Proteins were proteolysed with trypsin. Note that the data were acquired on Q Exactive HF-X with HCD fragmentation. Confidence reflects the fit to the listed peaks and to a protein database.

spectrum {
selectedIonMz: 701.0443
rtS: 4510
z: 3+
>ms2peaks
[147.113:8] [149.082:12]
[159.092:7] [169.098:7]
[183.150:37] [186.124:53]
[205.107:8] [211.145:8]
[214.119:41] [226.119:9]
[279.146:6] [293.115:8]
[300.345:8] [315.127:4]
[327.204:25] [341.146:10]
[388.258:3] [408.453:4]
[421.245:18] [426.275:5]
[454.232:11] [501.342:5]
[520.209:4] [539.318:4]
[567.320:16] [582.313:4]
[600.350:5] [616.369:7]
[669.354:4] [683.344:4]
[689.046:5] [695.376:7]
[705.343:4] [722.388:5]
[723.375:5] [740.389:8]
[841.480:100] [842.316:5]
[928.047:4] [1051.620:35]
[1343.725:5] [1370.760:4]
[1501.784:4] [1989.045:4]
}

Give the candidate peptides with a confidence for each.
NVIVSSSAYEPIPQDLLQK 0.99

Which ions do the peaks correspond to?
147.11 (y1), 183.15 (PI-CO internal), 186.12 (a2), 211.15 (PI internal), 214.12 (b2), 226.12 (PQ internal), 293.12 (YE internal), 327.20 (b3), 341.15 (PQD internal), 388.26 (y3), 421.25 (y7²⁺), 426.28 (b4), 454.23 (IPQD internal), 501.34 (y4), 567.32 (PQDLL internal), 616.37 (y5), 669.35 (b7-H2O), 695.38 (precursor-NH3³⁺), 740.39 (b8-H2O), 841.48 (y7), 1051.62 (y9), 1343.73 (y11), 1501.78 (y13)

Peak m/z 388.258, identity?
You are looking at y3 at m/z 388.258, which corresponds to the last 3 residues (LQK), charge 1+.

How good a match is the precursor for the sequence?
Against the calculated m/z of 701.0440, the error is +0.4 ppm.

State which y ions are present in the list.
y1, y3, y4, y5, y7, y9, y11 and y13.

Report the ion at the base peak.
What appears at m/z 841.480 is y7, namely the last 7 residues (PQDLLQK), charge 1+.